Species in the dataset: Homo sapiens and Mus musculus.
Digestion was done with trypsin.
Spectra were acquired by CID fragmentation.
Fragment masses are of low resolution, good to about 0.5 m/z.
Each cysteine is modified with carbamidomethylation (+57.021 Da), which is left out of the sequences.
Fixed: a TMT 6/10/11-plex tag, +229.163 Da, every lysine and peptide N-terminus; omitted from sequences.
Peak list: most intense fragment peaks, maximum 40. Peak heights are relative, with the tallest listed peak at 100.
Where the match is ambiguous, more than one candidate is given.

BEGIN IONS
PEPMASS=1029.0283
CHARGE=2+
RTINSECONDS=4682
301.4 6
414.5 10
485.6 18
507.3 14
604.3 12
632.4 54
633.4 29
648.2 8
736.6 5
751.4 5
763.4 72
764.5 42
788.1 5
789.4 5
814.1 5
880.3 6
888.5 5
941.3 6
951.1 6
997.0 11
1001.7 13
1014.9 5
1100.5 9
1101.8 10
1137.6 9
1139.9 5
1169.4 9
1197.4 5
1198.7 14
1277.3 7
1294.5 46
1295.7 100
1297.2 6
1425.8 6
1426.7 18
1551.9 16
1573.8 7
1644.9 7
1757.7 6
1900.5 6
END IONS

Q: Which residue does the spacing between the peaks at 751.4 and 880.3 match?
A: The residue mass of glutamate (E) is 129.0, which matches the gap of 128.9.

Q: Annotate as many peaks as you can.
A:
507.3	y2 +MK
751.4	y4 +ED
880.3	y5 +E
1100.5	y7 +GY
1197.4	y8 +P
1294.5	y9 +P
648.2	y9 2+
1425.8	y10 +M
301.4	b1 +A
414.5	b2 +L
485.6	b3 +A
632.4	b4 +F
763.4	b5 +M
604.3	y3-H2O or a4
633.4	b4 M+1
764.5	b5 M+1

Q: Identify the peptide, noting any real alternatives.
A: ALAFMPPGYEEDMK, 0.99

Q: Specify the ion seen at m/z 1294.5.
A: Assignment for m/z 1294.5: y9, i.e. the last 9 residues (PPGYEEDMK), charge 1+.

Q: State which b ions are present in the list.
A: b1, b2, b3, b4 and b5.

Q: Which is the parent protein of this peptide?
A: N-alpha-acetyltransferase 15, NatA auxiliary subunit (NAA15, Q9BXJ9, Homo sapiens), residues 835 to 848 (not unique: other genes encoding it, 1).